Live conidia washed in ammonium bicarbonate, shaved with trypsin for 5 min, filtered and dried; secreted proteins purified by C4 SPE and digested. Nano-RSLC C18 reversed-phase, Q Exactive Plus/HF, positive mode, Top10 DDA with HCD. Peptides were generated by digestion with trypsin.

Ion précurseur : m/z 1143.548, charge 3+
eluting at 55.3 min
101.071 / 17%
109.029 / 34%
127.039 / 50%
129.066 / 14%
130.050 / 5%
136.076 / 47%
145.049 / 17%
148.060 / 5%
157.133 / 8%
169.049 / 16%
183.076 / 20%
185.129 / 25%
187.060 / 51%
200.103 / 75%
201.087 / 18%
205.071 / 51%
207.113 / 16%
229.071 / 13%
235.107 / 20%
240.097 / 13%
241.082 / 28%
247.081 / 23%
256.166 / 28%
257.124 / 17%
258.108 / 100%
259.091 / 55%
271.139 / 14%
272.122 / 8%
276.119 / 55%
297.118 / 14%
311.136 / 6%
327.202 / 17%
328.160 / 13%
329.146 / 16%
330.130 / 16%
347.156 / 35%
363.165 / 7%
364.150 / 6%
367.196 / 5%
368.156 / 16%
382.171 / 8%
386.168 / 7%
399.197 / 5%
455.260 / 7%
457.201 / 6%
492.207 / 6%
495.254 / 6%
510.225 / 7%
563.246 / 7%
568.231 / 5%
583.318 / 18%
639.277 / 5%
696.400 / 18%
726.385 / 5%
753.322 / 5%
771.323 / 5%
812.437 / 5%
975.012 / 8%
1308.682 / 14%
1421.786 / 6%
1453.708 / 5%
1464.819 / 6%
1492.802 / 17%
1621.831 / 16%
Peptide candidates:
#1 ALAAQQLAEQQRLAEQQAAEGQEGAGAEAYAQE (prob. 90%)
Chemical formula: C142H226N44O55; Calculated mass: 3427.6240 Da; Bonds covered: 14 of 32; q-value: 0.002; Neutral mass: 3427.622 Da; Stretches of unproven order: A1-L2, A8-R12, E15-A18, A19-A29
Fragment matches: 101.07 is immonium Q; 129.07 is internal-GA; 130.05 is y1-H2O; 136.08 is immonium Y; 148.06 is y1; 157.13 is a2; 183.08 is internal-AE-H2O; 185.13 is b2; 200.10 is internal-AQ; 201.09 is internal-AE; 207.11 is internal-AY-CO; 235.11 is internal-AY; 256.17 is b3; 257.12 is internal-QQ; 258.11 is y2-H2O; 259.09 is y2-NH3; 271.14 is internal-AAQ; 272.12 is internal-AAE; 276.12 is y2; 327.20 is b4; 328.16 is internal-AQQ; 329.15 is y3-H2O; 330.13 is y3-NH3; 347.16 is y3; 363.17 is internal-YAQ; 364.15 is internal-EAY; 368.16 is internal-EQQ-H2O; 386.17 is internal-EQQ; 399.20 is internal-AAQQ; 455.26 is b5; 457.20 is internal-AEQQ; 492.21 is y4-H2O; 510.23 is y4; 563.25 is y5-H2O; 583.32 is b6; 696.40 is b7; 975.01 is b18 2+; 1308.68 is b12; 1421.79 is b13; 1464.82 is a14; 1492.80 is b14